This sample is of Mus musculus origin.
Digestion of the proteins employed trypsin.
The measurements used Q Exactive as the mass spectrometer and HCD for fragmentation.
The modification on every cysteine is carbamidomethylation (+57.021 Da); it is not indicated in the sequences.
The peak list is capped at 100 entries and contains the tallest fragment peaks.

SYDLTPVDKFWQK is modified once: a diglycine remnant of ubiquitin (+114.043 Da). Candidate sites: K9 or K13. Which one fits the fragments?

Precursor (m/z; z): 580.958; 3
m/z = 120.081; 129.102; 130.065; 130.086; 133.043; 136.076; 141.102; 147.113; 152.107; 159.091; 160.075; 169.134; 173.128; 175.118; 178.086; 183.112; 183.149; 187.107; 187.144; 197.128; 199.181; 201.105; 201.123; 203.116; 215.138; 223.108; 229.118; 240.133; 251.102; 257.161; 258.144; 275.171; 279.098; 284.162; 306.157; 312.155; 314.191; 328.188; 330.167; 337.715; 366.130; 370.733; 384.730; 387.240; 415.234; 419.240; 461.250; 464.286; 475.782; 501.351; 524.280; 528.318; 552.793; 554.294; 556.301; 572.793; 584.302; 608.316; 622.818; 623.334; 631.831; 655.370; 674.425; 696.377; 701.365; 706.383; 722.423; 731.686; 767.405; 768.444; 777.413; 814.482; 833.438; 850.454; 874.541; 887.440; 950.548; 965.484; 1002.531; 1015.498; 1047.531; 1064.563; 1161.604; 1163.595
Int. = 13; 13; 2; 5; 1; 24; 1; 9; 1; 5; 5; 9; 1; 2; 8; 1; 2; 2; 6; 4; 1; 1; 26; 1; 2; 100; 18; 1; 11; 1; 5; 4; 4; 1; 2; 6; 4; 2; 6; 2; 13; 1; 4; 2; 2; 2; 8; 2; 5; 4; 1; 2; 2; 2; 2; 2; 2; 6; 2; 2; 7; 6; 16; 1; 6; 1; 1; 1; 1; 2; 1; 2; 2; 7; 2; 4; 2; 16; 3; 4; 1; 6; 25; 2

The modification resides on K9; written in full, SYDLTPVDK[GG]FWQK. On the basis of y1 at 147.113, y3 at 461.250 and y4 at 608.316, the site that fits is K9, not K13.

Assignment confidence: 0.99
Annotated peaks:
immonium F 120.081
y1-H2O 129.102
y1-NH3 130.086
immonium Y 136.076
y1 147.113
immonium W 159.091
PV-CO internal 169.134
LT-CO internal 187.144
PV internal 197.128
DL-CO internal 201.123
LT internal 215.138
a2 223.108
DL internal 229.118
b2 251.102
y2-H2O 257.161
y2-NH3 258.144
y2 275.171
YD internal 279.098
PVD internal 312.155
DLT internal 330.167
b3 366.130
y3 461.250
PVDK[GG] internal 554.294
y8-NH3²⁺ 572.793
y4 608.316
y9-H2O²⁺ 622.818
y9²⁺ 631.831
PVDK[GG]F internal 701.365
y5-NH3 833.438
y5 850.454
PVDK[GG]FW internal 887.440
y6 965.484
y7-NH3 1047.531
y7 1064.563
y8 1161.604
Looks chimeric with: LPAHHVIVTVPLGFLK [z=3] - b4 419.240, y4 464.286, b5 556.301, b6 655.370, y6 674.425, y8 874.541